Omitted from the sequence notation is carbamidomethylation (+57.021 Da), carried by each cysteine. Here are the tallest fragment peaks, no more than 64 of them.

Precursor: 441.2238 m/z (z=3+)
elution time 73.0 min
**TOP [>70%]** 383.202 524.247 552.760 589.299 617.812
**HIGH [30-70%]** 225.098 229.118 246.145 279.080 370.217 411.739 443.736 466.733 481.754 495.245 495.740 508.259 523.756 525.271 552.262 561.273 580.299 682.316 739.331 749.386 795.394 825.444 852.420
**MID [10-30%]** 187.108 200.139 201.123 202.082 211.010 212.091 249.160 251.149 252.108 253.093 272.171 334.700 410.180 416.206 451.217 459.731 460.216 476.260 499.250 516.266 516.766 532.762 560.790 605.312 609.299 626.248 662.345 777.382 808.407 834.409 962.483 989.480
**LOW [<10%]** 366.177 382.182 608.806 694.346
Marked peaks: y2 (246.15) | y3 (383.20) | y7 (825.44) | y8^2+ (481.75) | y9^2+ (525.27) | y10^2+ (560.79) | y11^2+ (589.30) | y12^2+ (617.81) | b3 (202.08) | y2-NH3 (229.12) | y3-NH3 (366.18) | y9-H2O^2+ (516.27) | y11-H2O^2+ (580.30) | y12-H2O^2+ (608.81) | y12-NH3^2+ (609.30)
Match: SGGASHSELIHNL
Certainty: very strong, 99%
Modified residues: none; Chemical formula: C55H88N18O20; Precursor mass error: +5.5 ppm; Bond coverage: 8 of 12; Neutral mass: 1320.650 Da; Order not fixed by the main ion series: S7-I10, N12-L13

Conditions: Sample: Homo sapiens. Conditions of this sample: material: cell lysate tryptic digest; method: 1D RP UHPLC-MS/MS, 600 min gradient. Fragmentation was done with HCD.